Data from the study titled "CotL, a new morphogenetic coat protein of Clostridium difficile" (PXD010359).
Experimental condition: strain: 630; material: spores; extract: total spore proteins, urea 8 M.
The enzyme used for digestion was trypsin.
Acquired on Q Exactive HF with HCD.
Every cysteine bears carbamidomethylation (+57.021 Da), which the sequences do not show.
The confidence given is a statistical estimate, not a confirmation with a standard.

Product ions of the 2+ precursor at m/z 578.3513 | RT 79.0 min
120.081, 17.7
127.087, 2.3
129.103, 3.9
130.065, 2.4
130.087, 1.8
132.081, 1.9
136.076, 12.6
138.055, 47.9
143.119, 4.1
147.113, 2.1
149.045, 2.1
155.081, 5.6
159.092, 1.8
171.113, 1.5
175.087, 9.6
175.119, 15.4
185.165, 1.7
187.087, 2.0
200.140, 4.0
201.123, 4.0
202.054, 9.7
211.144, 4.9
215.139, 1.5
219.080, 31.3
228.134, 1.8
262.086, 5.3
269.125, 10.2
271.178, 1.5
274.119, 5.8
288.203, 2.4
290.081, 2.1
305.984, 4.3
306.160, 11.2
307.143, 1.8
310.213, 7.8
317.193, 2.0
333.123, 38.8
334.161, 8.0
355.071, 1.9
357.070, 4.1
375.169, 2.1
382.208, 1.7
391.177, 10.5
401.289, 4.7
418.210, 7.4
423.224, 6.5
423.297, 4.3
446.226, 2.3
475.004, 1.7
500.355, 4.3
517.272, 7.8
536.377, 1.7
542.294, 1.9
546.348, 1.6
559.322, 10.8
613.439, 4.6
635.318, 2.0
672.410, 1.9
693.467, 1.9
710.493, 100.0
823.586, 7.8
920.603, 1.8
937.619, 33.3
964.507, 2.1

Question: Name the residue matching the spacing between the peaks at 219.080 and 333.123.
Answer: The step is 114.043; asparagine (N) has residue mass 114.043 and matches it.

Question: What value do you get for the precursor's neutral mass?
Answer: (m/z − 1.00728) × 2 = 1154.688 Da.

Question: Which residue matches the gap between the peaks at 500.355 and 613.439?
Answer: The match is leucine or isoleucine (L/I): gap 113.084, residue mass 113.084.

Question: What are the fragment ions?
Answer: 155.08 [b2-CH4SO]; 175.12 [y1]; 200.14 [int. NL-CO]; 211.14 [int. LP]; 219.08 [b2]; 228.13 [int. NL]; 262.09 [int. M[Oxidation]N]; 269.13 [b3-CH4SO]; 271.18 [y2-NH3]; 288.20 [y2]; 310.21 [int. PLV]; 333.12 [b3]; 375.17 [int. M[Oxidation]NL]; 382.21 [b4-CH4SO]; 401.29 [y3]; 423.30 [int. LPLV]; 500.36 [y4]; 536.38 [int. PLVII]; 546.35 [parent-CH4SO++]; 613.44 [y5]; 693.47 [y6-NH3]; 710.49 [y6]; 920.60 [y8-NH3]; 937.62 [y8]

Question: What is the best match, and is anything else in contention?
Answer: AM[Oxidation]NLPLVIIR
Certainty: 0.99
Close rivals: none found